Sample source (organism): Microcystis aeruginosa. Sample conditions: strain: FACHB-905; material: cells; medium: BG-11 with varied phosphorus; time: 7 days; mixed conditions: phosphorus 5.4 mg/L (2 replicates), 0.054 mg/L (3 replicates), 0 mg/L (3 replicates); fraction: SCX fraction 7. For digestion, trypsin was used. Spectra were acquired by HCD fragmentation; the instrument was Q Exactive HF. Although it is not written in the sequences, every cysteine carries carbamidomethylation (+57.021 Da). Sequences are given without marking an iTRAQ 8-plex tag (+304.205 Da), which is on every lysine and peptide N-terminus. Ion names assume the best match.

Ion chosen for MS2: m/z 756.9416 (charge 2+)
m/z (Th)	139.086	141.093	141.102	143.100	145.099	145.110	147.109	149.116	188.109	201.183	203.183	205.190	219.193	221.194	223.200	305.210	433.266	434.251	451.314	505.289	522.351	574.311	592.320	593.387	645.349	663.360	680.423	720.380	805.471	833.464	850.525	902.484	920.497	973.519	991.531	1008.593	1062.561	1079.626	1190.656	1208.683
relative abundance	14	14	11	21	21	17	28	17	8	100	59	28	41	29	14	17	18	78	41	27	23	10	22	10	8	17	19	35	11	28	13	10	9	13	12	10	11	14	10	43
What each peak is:
  451.314 y1 +K
  522.351 y2 +A
  593.387 y3 +A
  680.423 y4 +S
  850.525 y6 +GL
  1008.593 y8 +SA
  1079.626 y9 +A
  434.251 b1 +Q[+0.9840]
  505.289 b2 +A
  592.320 b3 +S
  663.360 b4 +A
  720.380 b5 +G
  833.464 b6 +L
  920.497 b7 +S
  991.531 b8 +A
  1062.561 b9 +A
  574.311 b3-H2O
  645.349 b4-H2O
  902.484 b7-H2O
  973.519 b8-H2O
  805.471 a6
  305.210 intact tag
Rank 1: Q[+0.9840]ASAGLSAAK - 99%
Modifications: deamidation on Q1
Calculated mass: 1511.8769 Da
Matched intensity: 47%
Cleavages seen: 9 of 9
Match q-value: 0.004
Protein: Phycocyanin alpha subunit (cpcA1, B0JHB6)
Species: Microcystis aeruginosa
Observed mass: 1511.869 Da
Order not shown by the fragments: none